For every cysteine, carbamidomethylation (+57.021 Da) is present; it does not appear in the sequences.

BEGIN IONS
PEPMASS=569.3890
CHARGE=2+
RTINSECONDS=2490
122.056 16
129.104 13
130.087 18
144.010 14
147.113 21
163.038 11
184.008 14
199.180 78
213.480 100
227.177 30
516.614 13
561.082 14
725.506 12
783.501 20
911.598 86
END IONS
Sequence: LISVLRPVLK, fairly high
Chemical formula: C54H100N14O12
Calculated mass: 1136.7645 Da
Error: -0.9 ppm
Bonds covered: 3 of 9
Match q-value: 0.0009
Peak annotations:
m/z 911.598: y8
m/z 199.180: a2
m/z 227.177: b2
m/z 147.113: y1
m/z 130.087: y1-NH3
m/z 129.104: y1-H2O
m/z 725.506: y6

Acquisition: The specimen is from Mycobacterium tuberculosis. Proteogenomic and multi-omics characterisation of Mycobacterium tuberculosis strain RUS_B0, a representative of the Beijing B0/W148 cluster, compared with reference strain H37Rv. Label-free proteomics of cultured cells was combined with genome and RNA-seq data to find expression differences, correct gene start sites and identify new genes; the H37Rv proteome came from a separate dataset. The proteins had been digested by trypsin. Spectra were acquired on Q Exactive.